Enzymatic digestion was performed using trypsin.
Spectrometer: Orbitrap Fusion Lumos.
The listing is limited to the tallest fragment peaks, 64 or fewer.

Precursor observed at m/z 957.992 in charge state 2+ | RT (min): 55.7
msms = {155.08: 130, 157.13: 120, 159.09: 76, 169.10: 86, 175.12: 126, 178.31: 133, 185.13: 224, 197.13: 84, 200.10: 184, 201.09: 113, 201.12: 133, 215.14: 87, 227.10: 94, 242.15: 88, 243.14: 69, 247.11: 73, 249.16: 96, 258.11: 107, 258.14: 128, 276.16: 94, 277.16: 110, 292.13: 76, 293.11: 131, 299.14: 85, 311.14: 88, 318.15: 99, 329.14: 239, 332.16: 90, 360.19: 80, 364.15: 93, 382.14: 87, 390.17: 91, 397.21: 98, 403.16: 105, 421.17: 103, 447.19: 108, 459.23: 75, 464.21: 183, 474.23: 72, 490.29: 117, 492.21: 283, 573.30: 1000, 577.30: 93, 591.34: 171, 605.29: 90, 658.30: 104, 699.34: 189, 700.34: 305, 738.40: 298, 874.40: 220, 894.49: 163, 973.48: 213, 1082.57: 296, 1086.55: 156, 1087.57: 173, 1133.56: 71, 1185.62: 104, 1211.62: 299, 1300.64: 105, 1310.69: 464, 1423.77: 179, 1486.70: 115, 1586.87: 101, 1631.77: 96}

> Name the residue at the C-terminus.
K = lysine.

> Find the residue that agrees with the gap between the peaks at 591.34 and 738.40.
The gap amounts to 147.06; the matching residue is phenylalanine (F) at residue mass 147.07.

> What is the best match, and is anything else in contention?
AGAEYIVESTGVFTTIEK (99%)

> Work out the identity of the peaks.
200.10	b3
258.14	y2-H2O
276.16	y2
311.14	b4-H2O
329.14	b4
364.15	internal-AEY
421.17	internal-GAEY
464.21	a5
490.29	y4
492.21	b5
577.30	a6
591.34	y5
605.29	b6
738.40	y6
894.49	y8
1082.57	y10
1211.62	y11
1310.69	y12
1423.77	y13

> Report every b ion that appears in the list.
b3, b4, b5 and b6.

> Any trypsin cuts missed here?
It has none.

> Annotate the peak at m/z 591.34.
The peak at m/z 591.34 is y5: the last 5 residues (TTIEK), charge 1+.

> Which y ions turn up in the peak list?
y2, y4, y5, y6, y8, y10, y11, y12 and y13.